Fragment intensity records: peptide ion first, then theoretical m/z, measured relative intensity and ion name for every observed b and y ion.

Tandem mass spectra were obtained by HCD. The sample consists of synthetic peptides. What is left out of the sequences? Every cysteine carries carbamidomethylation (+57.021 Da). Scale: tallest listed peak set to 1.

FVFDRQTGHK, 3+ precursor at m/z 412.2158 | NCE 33
147.113,"0.39" y1;
247.144,"0.13" b2;
284.172,"0.15" y2;
341.193,"0.07" y3;
363.704,"0.13" y6++;
421.217,"0.11" y7++;
442.241,"0.05" y4;
494.752,"1.00" y8++;
544.286,"0.33" y9++;
570.299,"0.02" y5;
665.341,"0.05" b5;
726.401,"0.02" y6;
841.427,"0.05" y7;
988.496,"0.03" y8

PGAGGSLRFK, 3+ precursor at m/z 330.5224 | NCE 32
147.113,"0.13" y1;
155.081,"0.20" b2;
226.119,"0.07" b3;
282.187,"0.03" y4++;
283.140,"0.06" b4;
294.181,"0.10" y2;
325.703,"0.14" y5++;
340.162,"0.02" b5;
348.693,"0.04" b8++;
354.214,"0.16" y6++;
382.724,"0.27" y7++;
418.243,"0.08" y8++;
427.194,"0.02" b6;
446.754,"0.02" y9++;
450.282,"0.22" y3;
563.366,"0.24" y4;
650.398,"0.23" y5;
707.420,"0.32" y6;
764.441,"1.00" y7

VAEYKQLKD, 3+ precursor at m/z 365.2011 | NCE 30
134.045,"0.30" y1;
171.113,"0.49" b2;
262.140,"1.00" y2;
300.155,"0.11" b3;
316.192,"0.13" y5++;
375.224,"0.40" y3;
397.724,"0.85" y6++;
462.245,"0.19" y7++;
497.764,"0.96" y8++;
503.282,"0.43" y4;
631.377,"0.62" y5;
794.441,"0.66" y6;
923.483,"0.11" y7

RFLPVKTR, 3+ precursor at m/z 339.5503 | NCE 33
175.119,"0.28" y1;
276.167,"0.15" y2;
300.695,"0.04" y5++;
304.177,"0.38" b2;
404.262,"0.53" y3;
417.261,"1.00" b3;
503.330,"0.26" y4;
514.314,"0.03" b4;
600.383,"0.13" y5;
613.382,"0.02" b5

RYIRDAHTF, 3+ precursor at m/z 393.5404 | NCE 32
166.086,"0.42" y1;
267.134,"0.21" y2;
295.182,"0.05" b4++;
320.172,"0.09" b2;
352.696,"1.00" b5++;
388.214,"0.56" b6++;
433.256,"0.06" b3;
456.744,"1.00" b7++;
507.267,"0.04" b8++;
589.357,"0.02" b4;
704.384,"0.02" b5;
775.421,"0.10" b6

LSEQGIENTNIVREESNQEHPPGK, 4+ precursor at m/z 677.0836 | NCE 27
147.113,"0.08" y1;
201.123,"0.44" b2;
204.134,"0.07" y2;
301.187,"0.12" y3;
330.166,"0.08" b3;
398.240,"1.00" y4;
458.225,"0.18" b4;
497.241,"0.14" y9++;
515.246,"0.17" b5;
535.299,"0.14" y5;
540.609,"0.03" y14+++;
578.624,"0.06" y15+++;
612.306,"0.14" y16+++;
628.330,"0.08" b6;
650.321,"0.29" y17+++;
664.341,"0.07" y6;
693.335,"0.68" y18+++;
704.334,"0.17" y12++;
731.029,"0.24" y19+++;
750.037,"0.82" y20+++;
753.868,"0.33" y13++;
792.400,"0.07" y7;
792.723,"0.39" y21+++;
810.410,"0.22" y14++;
835.737,"0.22" y22+++;
853.741,"0.03" b23+++;
864.748,"0.36" y23+++;
867.432,"0.38" y15++;
871.416,"0.03" b8;
900.442,"0.03" b16++;
906.443,"0.05" y8;
917.956,"0.26" y16++;
957.464,"0.03" b17++;
974.977,"0.36" y17++;
993.475,"0.07" y9;
1039.499,"0.66" y18++;
1096.041,"0.12" y19++;
1122.517,"0.04" y10;
1124.551,"0.30" y20++

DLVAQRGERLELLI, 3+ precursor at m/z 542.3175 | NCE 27
132.102,"0.28" y1;
229.118,"0.12" b2;
245.186,"0.05" y2;
328.187,"0.02" b3;
613.864,"0.02" y10++;
634.341,"0.14" b11++;
649.383,"0.27" y11++;
690.883,"0.67" b12++;
698.917,"0.59" y12++;
747.425,"1.00" b13++

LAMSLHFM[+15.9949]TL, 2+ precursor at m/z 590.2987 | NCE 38
132.102,"0.18" y1;
185.128,"1.00" b2;
233.150,"0.31" y2;
380.185,"0.06" y3;
403.201,"0.06" b4;
527.253,"0.06" y4;
653.344,"0.14" b6;
664.312,"0.36" y5;
777.396,"0.08" y6;
800.412,"0.26" b7;
864.428,"0.18" y7;
947.448,"0.05" b8;
995.469,"0.15" y8;
1048.495,"0.06" b9;
1066.506,"0.15" y9

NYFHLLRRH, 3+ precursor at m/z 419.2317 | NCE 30
156.077,"0.07" y1;
278.114,"0.04" b2;
291.185,"0.03" y4++;
312.178,"0.02" y2;
347.727,"0.32" y5++;
416.257,"0.55" y6++;
425.182,"0.01" b3;
468.279,"0.01" y3;
489.791,"1.00" y7++;
571.323,"0.30" y8++;
694.447,"0.02" y5

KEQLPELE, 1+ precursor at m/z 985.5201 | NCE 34
148.060,"0.05" y1;
258.145,"0.23" b2;
261.145,"0.17" y2;
386.203,"0.28" b3;
390.187,"0.03" y3;
487.240,"0.88" y4;
499.287,"1.00" b4;
596.340,"0.04" b5;
600.324,"0.21" y5;
725.383,"0.20" b6;
728.383,"0.02" y6;
838.467,"0.18" b7

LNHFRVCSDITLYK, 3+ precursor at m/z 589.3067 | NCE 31
147.113,"0.69" y1;
228.134,"0.22" b2;
310.176,"0.56" y2;
334.685,"0.08" b5++;
365.193,"0.19" b3;
423.260,"0.11" y3;
464.235,"0.06" b7++;
507.751,"0.03" b8++;
512.262,"0.03" b4;
524.308,"0.08" y4;
565.264,"0.50" b9++;
621.806,"0.31" b10++;
627.829,"0.14" y10++;
637.392,"0.11" y5;
672.330,"0.44" b11++;
701.363,"0.78" y11++;
728.872,"0.11" b12++;
752.419,"0.06" y6;
767.431,"0.03" b6;
769.893,"1.00" y12++;
810.404,"0.03" b13++;
826.914,"0.33" y13++;
839.451,"0.08" y7;
999.482,"0.06" y8;
1129.521,"0.06" b9;
1343.652,"0.08" b11;
1456.737,"0.03" b12

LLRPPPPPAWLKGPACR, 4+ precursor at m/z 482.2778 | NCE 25
227.175,"0.03" b2;
240.668,"0.08" b4++;
289.195,"0.52" b5++;
337.721,"0.54" b6++;
383.277,"0.03" b3;
385.875,"0.02" y10+++;
386.247,"0.12" b7++;
418.225,"0.05" y11+++;
434.774,"0.01" b8++;
480.329,"0.11" b4;
494.263,"0.08" y8++;
503.239,"0.02" y4;
529.782,"0.08" y9++;
560.261,"0.11" y5;
567.312,"0.07" y15+++;
577.382,"0.03" b5;
578.308,"1.00" y10++;
605.007,"0.09" y16+++;
626.835,"0.89" y11++;
674.435,"0.03" b6;
675.361,"0.08" y12++;
688.356,"0.05" y6;
801.440,"0.03" y7

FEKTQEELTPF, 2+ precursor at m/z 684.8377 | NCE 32
166.086,"0.07" y1;
263.139,"1.00" y2;
277.118,"0.04" b2;
364.187,"0.06" y3;
405.213,"0.03" b3;
506.261,"0.03" b4;
602.298,"0.02" b10++;
634.320,"0.01" b5;
763.362,"0.03" b6;
892.405,"0.04" b7;
1005.489,"0.03" b8;
1106.536,"0.06" b9